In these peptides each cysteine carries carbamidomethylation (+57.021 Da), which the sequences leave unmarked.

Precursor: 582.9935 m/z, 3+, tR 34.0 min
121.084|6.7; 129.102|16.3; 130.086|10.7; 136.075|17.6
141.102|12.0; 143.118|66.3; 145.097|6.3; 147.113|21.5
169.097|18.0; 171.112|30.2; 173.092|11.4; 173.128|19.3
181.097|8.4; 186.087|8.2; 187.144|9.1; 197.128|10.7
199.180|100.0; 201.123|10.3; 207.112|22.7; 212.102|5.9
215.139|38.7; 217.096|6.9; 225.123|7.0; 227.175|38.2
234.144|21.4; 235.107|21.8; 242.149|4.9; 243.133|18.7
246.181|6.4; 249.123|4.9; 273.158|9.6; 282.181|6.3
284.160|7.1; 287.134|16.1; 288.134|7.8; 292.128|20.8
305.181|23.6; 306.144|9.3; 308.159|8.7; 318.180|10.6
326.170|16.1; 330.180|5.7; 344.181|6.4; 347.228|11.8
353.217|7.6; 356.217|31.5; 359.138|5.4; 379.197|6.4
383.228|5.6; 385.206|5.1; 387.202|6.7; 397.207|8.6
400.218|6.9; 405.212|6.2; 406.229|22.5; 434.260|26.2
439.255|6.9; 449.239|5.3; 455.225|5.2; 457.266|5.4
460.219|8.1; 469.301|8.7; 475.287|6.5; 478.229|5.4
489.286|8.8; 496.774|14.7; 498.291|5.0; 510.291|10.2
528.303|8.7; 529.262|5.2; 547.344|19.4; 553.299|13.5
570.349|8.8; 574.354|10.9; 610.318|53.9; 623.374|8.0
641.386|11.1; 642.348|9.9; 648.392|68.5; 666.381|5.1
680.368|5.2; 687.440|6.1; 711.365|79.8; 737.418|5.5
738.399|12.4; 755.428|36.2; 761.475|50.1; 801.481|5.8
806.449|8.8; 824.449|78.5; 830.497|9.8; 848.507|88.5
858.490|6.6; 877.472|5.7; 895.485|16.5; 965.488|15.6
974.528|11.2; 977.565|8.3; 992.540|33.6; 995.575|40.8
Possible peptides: {"LIEITANPALTGFTASK": 0.99}
Calculated monoisotopic mass: 1745.9564 Da
Error: +1.3 ppm
Bond coverage: 15 of 16
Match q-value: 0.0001
Source protein: Xylulose kinase (xylB1, L7VMM9)
Organism: Thermoclostridium stercorarium
Neutral mass: 1745.959 Da
Identified fragments: [(129.102, "y1-H2O"), (130.086, "y1-NH3"), (147.113, "y1"), (199.180, "a2"), (227.175, "b2"), (234.144, "y2"), (282.181, "PAL internal"), (287.134, "TAN internal"), (288.134, "TGF-H2O internal"), (305.181, "y3"), (306.144, "TGF internal"), (326.170, "EIT-H2O internal"), (344.181, "EIT internal"), (356.217, "b3"), (383.228, "PALT internal"), (400.218, "ITAN internal"), (406.229, "y4"), (457.266, "IEIT internal"), (469.301, "b4"), (496.774, "y10 2+"), (553.299, "y5"), (570.349, "b5"), (610.318, "y6"), (623.374, "b6-H2O"), (641.386, "b6"), (711.365, "y7"), (737.418, "b7-H2O"), (738.399, "b7-NH3"), (755.428, "b7"), (824.449, "y8"), (877.472, "y9-H2O"), (895.485, "y9"), (974.528, "y10-H2O"), (992.540, "y10")]

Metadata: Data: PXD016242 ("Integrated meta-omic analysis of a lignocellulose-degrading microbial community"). Recorded for this sample: organism: SEM1b microbial consortium (Ruminiclostridium thermocellum, Coprothermobacter proteolyticus, Methanothermobacter thermautotrophicus and others); material: cells from culture; medium: spruce cellulose medium; time: 18 h. Peptides were generated by digestion with trypsin. Fragmentation was carried out by HCD, with Q Exactive as the instrument.